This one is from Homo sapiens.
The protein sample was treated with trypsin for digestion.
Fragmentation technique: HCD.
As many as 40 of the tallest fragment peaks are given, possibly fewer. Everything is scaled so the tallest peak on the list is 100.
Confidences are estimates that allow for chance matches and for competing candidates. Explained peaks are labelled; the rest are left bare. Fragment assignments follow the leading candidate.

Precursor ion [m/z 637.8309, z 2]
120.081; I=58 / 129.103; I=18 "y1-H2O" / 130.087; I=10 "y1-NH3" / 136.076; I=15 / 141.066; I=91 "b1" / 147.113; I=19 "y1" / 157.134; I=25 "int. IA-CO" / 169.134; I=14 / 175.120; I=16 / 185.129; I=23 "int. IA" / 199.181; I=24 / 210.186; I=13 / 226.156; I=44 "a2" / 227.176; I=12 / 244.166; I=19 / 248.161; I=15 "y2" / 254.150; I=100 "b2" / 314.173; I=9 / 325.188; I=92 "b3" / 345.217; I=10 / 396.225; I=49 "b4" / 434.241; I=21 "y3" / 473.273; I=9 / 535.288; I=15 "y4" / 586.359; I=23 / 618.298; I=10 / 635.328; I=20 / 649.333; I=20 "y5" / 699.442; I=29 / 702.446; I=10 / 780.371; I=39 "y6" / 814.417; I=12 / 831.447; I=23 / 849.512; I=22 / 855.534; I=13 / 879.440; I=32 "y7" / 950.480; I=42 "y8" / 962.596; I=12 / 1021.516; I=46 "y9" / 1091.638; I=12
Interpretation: (+43.01)-PIAAVMNTWTK, firm
PTMs: carbamylation on the N-terminus
Chemical formula: C57H91N15O16S
Calculated mass: 1273.6489 Da
Precursor error: -1.3 ppm
Protein: Puromycin-sensitive aminopeptidase (NPEPPS, P55786)
Protein positions: 489-499
Protein's organism: Homo sapiens
Precursor neutral mass: 1273.647 Da